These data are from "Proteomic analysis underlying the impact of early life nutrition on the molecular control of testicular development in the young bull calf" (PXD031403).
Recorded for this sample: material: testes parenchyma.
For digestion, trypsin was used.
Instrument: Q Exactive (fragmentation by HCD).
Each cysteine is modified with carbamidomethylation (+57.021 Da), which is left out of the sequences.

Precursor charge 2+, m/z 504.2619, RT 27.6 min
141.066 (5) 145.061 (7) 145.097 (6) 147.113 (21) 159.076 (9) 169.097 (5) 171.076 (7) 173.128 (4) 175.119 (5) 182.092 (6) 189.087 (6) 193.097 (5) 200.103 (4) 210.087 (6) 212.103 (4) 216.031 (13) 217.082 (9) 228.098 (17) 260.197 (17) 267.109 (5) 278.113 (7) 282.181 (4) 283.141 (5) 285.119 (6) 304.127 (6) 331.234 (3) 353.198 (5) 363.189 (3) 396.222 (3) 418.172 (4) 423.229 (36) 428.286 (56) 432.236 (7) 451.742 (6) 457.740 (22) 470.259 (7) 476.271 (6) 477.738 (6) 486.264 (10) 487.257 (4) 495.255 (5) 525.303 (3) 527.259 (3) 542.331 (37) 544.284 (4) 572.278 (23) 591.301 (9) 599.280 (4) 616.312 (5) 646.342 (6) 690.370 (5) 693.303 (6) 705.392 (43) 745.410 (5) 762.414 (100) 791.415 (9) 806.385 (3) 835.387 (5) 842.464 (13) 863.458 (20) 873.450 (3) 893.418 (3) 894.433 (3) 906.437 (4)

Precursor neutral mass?
1006.509 Da, obtained as 2 × (m/z − 1.00728).

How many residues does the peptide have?
It contains 10 residues.

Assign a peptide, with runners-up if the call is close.
1. GSTGYNPALK	0.99

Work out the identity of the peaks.
147.113 [y1]; 260.197 [y2]; 331.234 [y3]; 428.286 [y4]; 542.331 [y5]; 705.392 [y6]; 353.198 [y6^2]; 762.414 [y7]; 863.458 [y8]; 432.236 [y8^2]; 145.061 [b2]; 525.303 [y5-NH3]; 423.229 [y8-H2O^2]; 228.098 [b3-H2O]; 285.119 [b4-H2O]; 495.255 [precursor-H2O^2]; 141.066 [internal TG-H2O]; 159.076 [internal TG]; 169.097 [internal PA]; 171.076 [internal ST-H2O]; 189.087 [internal ST]; 212.103 [internal NP]; 278.113 [internal YN]; 282.181 [internal PAL]; 283.141 [internal NPA]; 396.222 [internal NPAL]

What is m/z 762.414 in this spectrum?
Assignment for m/z 762.414: y7, i.e. the last 7 residues (GYNPALK), charge 1+.